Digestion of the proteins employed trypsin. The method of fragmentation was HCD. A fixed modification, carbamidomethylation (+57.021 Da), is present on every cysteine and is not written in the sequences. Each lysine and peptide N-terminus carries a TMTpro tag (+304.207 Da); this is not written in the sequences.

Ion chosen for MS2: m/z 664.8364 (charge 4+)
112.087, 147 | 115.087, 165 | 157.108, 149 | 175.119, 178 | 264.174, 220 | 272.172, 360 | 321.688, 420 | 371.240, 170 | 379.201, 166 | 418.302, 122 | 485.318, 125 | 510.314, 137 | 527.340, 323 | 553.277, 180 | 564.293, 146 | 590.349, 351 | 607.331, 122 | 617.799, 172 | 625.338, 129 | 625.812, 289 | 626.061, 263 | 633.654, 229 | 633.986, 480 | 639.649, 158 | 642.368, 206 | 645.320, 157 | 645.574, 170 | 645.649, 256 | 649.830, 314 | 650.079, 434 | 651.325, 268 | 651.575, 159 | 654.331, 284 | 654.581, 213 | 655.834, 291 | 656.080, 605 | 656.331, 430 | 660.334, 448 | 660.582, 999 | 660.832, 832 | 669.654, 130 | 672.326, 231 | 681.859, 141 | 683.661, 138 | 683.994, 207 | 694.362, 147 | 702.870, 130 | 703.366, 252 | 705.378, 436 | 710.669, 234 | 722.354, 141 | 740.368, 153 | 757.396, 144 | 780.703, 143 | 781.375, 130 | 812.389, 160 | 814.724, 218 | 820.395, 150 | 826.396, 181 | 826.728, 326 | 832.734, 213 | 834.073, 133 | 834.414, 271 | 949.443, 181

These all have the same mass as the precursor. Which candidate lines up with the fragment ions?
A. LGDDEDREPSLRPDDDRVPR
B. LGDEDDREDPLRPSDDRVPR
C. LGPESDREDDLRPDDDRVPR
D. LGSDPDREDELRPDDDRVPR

Answer: A
b and y ion matches: 20 for A, 18 for B, 13 for C and 14 for D.

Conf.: high
Labelled peaks: 112.087 imm(R-NH3), 157.108 y1-H2O, 175.119 y1, 264.174 y4++, 272.172 y2, 321.688 y5++, 371.240 y3, 379.201 y6++, 418.302 b1, 510.314 y4-NH3, 527.340 y4, 553.277 b7++, 590.349 b3, 617.799 b8++, 625.338 y5-NH3, 633.986 b14+++, 642.368 y5, 651.325 y16+++, 660.334 precursor-H2O++++, 660.582 precursor-NH3++++, 660.832 precursor-NH3++++ M+1, 672.326 b15+++, 702.870 y12-H2O++, 703.366 y12-NH3++, 705.378 b4, 710.669 b16+++, 740.368 y6-NH3, 757.396 y6, 834.414 b5, 949.443 b6